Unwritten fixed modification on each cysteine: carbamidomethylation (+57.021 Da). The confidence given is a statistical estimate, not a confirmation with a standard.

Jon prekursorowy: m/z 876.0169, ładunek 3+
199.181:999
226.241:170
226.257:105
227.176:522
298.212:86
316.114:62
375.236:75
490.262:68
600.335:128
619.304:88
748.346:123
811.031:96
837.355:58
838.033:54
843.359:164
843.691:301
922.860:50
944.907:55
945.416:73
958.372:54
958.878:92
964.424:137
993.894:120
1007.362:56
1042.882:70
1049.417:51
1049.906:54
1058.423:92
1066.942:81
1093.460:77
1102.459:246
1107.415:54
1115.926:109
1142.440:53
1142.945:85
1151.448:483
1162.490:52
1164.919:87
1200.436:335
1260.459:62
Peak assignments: y3 = 375.236; y4 = 490.262; y5 = 619.304; y6 = 748.346; y8 = 964.424; y9 = 1093.460; y10 = 1260.459; y16++ = 1007.362; y17++ = 1042.882; y19++ = 1164.919; y20++ = 1200.436; b2 = 227.176; b3 = 298.212; y10-H3PO4 = 1162.490; y15-H3PO4++ = 922.860; y16-H3PO4++ = 958.372; y17-H3PO4++ = 993.894; y18-H3PO4++ = 1058.423; y19-H3PO4++ = 1115.926; y20-H3PO4++ = 1151.448; a2 = 199.181; precursor-H3PO4+++ = 843.359; ADE internal = 316.114; precursor-H3PO4+++ isotope = 843.691; y16-H3PO4++ isotope = 958.878
Top candidate: LIADEAADKET[+79.9663]ES[+79.9663]ESEEEDSLR - high, 99%
PTMs: phosphorylation on T11 and phosphorylation on S13 | Theoretical neutral mass: 2625.0256 Da | Mass error: +1.3 ppm | Bond coverage: 11 of 21 | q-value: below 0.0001 | Observed mass: 2625.029 Da | Order taken from the database: D4-E5, A7-E12, S15-E16, S20-R22

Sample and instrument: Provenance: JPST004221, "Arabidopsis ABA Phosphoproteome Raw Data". Sample from Arabidopsis thaliana. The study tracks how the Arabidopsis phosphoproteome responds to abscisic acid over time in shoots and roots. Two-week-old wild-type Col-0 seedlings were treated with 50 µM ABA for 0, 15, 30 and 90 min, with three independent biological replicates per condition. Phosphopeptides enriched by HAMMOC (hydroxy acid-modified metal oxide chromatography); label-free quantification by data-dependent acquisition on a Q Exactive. Recorded for this sample: strain: Col-0; genotype: wild type; material: root; treatment: abscisic acid (ABA); dose: 50 µM; time: 0 min; extract: phosphopeptide enrichment (HAMMOC). Cleavage enzyme: trypsin. Recorded with HCD fragmentation (instrument: Q Exactive).